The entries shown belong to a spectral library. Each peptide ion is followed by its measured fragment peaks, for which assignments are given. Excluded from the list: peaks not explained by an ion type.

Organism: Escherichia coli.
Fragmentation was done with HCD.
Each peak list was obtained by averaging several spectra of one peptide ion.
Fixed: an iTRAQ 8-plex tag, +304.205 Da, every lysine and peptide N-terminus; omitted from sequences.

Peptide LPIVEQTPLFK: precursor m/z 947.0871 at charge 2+
101.072[4] imm Q
102.056[2] imm E
305.212[28] cleaved tag
310.215[5] internal PIV
358.219[2] internal PLF
390.302[19] a_1
418.297[100] b_1
439.259[5] internal PIVE
451.319[26] y_1
458.227[1] internal VEQT
567.319[4] internal PIVEQ
598.390[10] y_2
600.440[2] a_3
628.437[7] b_3
668.365[5] internal PIVEQT
711.476[1] y_3
727.505[4] b_4
808.528[33] y_4
856.547[3] b_5
909.578[7] y_5
984.607[3] b_6
1020.603[2] y_6-17
1037.631[2] y_6
1085.649[3] b_7
1166.682[4] y_7
1265.752[4] y_8
1458.870[2] y_10-17
1475.891[17] y_10
Assignment confidence: 99%

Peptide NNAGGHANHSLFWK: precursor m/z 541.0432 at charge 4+
110.072[100] imm H
159.093[39] imm W
207.089[3] internal HS-18
224.116[4] internal NH-28
225.100[3] internal HS
252.111[6] internal NH
305.212[11] cleaved tag
310.690[6] y_2-17(2+)
323.148[5] internal HAN
393.200[8] b_9(3+)
419.257[25] b_1
422.211[6] b_10(3+)
428.224[10] b_6(2+)
451.319[52] y_1
463.743[7] b_7(2+)
505.310[3] a_2
512.253[3] b_8-17(2+)
516.275[3] b_2-17
520.765[20] b_8(2+)
533.300[23] b_2
580.785[3] b_9-17(2+)
589.294[7] b_9(2+)
604.341[3] b_3
623.805[11] b_10-18(2+)
632.812[6] b_10(2+)
637.401[16] y_2
718.380[8] b_5
784.472[7] y_3
855.440[3] b_6
926.482[3] b_7
1040.522[4] b_8
Assignment confidence: 99%

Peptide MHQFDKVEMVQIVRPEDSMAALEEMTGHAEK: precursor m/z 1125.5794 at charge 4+
104.053[10] imm M
110.072[100] imm H
209.104[6] internal HA
259.094[8] internal EE
305.213[45] cleaved tag
394.735[44] y_4(2+)
423.244[26] y_5(2+)
436.254[57] b_1
451.318[70] y_1
473.769[17] y_6(2+)
539.283[12] y_7(2+)
573.314[19] b_2
580.362[42] y_2
651.401[72] y_3
701.373[11] b_3
788.452[22] y_4
845.480[38] y_5
927.483[8] b_10(2+)
946.528[32] y_6
963.471[43] b_5
994.176[10] b_20(3+)
1017.861[8] b_21(3+)
1018.191[27] b_21(3+)+i
1098.567[23] b_23(3+)
1206.594[10] y_8
1346.191[11] b_17(2+)
1448.733[12] y_10
Assignment confidence: 99%